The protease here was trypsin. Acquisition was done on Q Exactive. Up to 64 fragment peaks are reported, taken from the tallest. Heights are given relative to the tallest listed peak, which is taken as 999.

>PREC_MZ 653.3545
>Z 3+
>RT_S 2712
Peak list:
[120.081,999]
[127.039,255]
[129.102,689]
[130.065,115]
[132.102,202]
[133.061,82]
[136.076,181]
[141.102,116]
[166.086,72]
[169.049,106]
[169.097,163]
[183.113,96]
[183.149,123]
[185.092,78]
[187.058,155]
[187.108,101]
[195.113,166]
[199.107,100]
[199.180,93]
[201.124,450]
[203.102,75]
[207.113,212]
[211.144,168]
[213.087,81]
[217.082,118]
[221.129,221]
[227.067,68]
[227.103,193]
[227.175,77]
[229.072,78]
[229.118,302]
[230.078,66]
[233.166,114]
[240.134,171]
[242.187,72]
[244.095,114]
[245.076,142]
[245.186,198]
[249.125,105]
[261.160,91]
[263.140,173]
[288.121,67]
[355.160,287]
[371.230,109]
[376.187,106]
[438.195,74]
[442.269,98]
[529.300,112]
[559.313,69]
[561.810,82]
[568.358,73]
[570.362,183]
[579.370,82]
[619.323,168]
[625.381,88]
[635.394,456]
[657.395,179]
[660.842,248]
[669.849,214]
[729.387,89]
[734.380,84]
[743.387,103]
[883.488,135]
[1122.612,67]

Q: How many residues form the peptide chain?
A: It contains 18 residues.

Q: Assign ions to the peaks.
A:
| m/z | ion |
|---|---|
| 132.102 | y1 |
| 245.186 | y2 |
| 242.187 | b2 |
| 371.230 | b3 |
| 442.269 | b4 |
| 529.300 | b5 |
| 657.395 | b6 |
| 883.488 | b8 |
| 1122.612 | b11 |
| 561.810 | b11(2+) |
| 619.323 | b12(2+) |
| 669.849 | b13(2+) |
| 743.387 | b14(2+) |
| 227.175 | y2-H2O |
| 660.842 | b13-H2O(2+) |
| 734.380 | b14-H2O(2+) |
| 240.134 | internal PAA |
| 288.121 | internal EAS |
| 355.160 | internal PAAD |
| 376.187 | internal FLD |
| 120.081 | immonium F |

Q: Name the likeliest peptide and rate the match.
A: KLEASKPEPAADTFLDLL
Estimated probability: 99%

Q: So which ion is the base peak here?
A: Identity of m/z 120.081: immonium F - the immonium ion of phenylalanine.

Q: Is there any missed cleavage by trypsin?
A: The missed-cleavage count is 1, with no cut after K1.

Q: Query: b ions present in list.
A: b2, b3, b4, b5, b6, b8, b11, b12, b13 and b14.